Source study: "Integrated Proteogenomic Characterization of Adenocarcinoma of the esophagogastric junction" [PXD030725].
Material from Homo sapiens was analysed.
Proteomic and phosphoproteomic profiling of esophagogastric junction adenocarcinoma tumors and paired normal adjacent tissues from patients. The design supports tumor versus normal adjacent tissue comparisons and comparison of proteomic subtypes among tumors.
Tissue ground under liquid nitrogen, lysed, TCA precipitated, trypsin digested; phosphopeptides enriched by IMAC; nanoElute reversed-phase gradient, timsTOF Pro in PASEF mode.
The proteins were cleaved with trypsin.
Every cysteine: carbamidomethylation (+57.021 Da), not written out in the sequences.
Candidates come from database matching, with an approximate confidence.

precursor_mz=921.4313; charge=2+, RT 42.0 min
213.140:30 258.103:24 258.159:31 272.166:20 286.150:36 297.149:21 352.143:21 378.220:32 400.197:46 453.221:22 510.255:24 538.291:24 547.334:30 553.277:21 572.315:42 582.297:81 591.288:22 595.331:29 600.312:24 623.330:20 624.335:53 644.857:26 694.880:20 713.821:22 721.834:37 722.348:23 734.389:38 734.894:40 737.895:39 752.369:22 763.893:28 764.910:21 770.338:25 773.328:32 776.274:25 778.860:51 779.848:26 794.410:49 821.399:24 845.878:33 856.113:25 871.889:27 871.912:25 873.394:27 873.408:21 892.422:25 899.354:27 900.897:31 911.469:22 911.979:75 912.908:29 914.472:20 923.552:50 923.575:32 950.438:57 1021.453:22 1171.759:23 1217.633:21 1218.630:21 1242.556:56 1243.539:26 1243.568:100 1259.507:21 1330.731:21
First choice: VWNSIYEENCFKPR
Posterior probability: 99%
Calculated mass: 1840.8567 Da
Precursor error: -4.7 ppm
Matched intensity: 31%
Bond coverage: 7 of 13
Protein: ERO1-like protein beta (ERO1B, Q86YB8)
Organism: Homo sapiens
Measured neutral mass: 1840.848 Da
Order not shown by the fragments: S4-I5, Y6-E7, N9-C10, F11-R14
Peak assignments:
y4+	547.334
y6+	821.399
y7+	950.438
y9+	1242.556
y11++	721.834
y12++	778.860
y13++	871.912
b2+	286.150
b3+	400.197
b5+	600.312
b7+	892.422
b8+	1021.453
y12-NH3++	770.338
b5-H2O+	582.297
a2+	258.159
a5+	572.315
p-NH3++	912.908